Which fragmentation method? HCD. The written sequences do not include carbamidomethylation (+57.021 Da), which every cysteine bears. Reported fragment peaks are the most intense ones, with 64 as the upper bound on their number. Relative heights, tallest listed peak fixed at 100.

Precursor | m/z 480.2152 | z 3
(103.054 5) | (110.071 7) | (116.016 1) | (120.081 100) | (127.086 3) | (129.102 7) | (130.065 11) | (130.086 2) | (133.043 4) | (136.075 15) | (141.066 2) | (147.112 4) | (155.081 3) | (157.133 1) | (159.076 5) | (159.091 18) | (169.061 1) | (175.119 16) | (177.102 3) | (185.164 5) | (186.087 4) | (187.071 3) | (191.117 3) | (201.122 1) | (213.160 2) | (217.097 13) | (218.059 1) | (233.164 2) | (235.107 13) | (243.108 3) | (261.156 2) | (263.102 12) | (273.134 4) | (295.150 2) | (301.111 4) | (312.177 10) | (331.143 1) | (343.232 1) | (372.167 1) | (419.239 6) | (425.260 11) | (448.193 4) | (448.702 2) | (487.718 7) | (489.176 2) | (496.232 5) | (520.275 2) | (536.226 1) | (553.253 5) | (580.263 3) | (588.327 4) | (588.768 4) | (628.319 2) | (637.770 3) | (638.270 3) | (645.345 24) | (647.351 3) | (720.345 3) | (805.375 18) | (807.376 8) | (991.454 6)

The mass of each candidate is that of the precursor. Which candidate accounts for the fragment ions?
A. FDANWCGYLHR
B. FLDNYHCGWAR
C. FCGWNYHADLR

Best fit: A
Matched b and y ions stand at 11 for A, 2 for B and 1 for C.

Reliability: 99%
Peak annotations: 175.12 -> y1; 312.18 -> y2; 425.26 -> y3; 588.33 -> y4; 645.35 -> y5; 805.38 -> y6; 991.45 -> y7; 496.23 -> y7²⁺; 553.25 -> y8²⁺; 588.77 -> y9²⁺; 263.10 -> b2; 295.15 -> y2-NH3; 628.32 -> y5-NH3; 487.72 -> y7-NH3²⁺; 580.26 -> y9-NH3²⁺; 637.77 -> y10-NH3²⁺; 235.11 -> a2; 159.08 -> DA-CO internal; 186.09 -> AN internal; 187.07 -> DA internal; 218.06 -> CG internal; 301.11 -> DAN internal; 372.17 -> ANW internal; 110.07 -> H immonium; 120.08 -> F immonium; 133.04 -> C(cam) immonium; 136.08 -> Y immonium; 159.09 -> W immonium; 638.27 -> y10-NH3²⁺ 13C